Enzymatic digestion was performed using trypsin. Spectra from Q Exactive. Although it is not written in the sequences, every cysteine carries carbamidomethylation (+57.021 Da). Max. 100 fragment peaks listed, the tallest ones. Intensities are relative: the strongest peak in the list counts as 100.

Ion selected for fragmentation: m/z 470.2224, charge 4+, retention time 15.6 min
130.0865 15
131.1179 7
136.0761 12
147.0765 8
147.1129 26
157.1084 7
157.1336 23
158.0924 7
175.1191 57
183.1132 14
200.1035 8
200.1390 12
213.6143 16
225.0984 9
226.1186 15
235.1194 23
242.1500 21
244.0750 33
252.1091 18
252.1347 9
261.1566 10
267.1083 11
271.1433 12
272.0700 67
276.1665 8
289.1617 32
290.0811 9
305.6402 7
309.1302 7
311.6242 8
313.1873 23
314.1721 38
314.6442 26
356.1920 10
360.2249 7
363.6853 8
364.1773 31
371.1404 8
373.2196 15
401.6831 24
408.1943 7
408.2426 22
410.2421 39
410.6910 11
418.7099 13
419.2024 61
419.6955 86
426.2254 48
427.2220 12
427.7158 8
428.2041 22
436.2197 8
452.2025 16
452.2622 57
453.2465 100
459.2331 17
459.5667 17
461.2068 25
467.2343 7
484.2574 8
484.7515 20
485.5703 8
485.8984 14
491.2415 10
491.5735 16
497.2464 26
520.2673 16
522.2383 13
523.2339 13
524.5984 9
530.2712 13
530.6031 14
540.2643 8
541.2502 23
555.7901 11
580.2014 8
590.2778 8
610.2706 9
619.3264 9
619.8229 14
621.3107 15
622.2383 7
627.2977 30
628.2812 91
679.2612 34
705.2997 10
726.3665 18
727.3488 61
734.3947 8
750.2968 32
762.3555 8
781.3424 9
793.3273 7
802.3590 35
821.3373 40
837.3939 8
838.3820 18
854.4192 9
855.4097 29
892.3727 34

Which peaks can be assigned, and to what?
628.2812: y6
419.6955: y8-NH3^2
272.0700: b2-H2O
727.3488: y7
419.2024: y8-H2O^2
175.1191: y1
426.2254: y4
821.3373: b8-H2O
679.2612: b6-H2O
892.3727: b9-H2O
289.1617: y3
750.2968: b7-H2O
364.1773: y7^2
855.4097: y8
497.2464: y15^3
314.6442: y6^2
313.1873: int. AIQ
541.2502: y5
428.2041: y8^2
242.1500: int. IQ
484.7515: y9^2
252.1091: int. NH
838.3820: y8-NH3
459.5667: y14^3+i
459.2331: y14^3
213.6143: y4^2
520.2673: y10^2
619.8229: y13^2
530.6031: y16^3+i
530.2712: y16^3
427.2220: y4+i
271.1433: int. GAAA
555.7901: y11^2
610.2706: y6-H2O
290.0811: b2
200.1035: int. GAA
837.3939: y8-H2O
371.1404: b3-H2O
311.6242: b5-H2O^2
305.6402: y6-H2O^2
309.1302: int. NHG
158.0924: y1-NH3
622.2383: b5-H2O
157.1084: y1-H2O
408.1943: int. VNHG

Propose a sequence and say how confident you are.
ECVNHGAAAIQVSN(deam)HGGR [almost certain]

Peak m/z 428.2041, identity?
m/z 428.2041 is assigned as y8^2, that is, the last 8 residues (QVSNHGGR), charge 2+.

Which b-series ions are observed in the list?
b2.

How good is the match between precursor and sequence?
The m/z calculates to 470.2222, so the error is +0.3 ppm.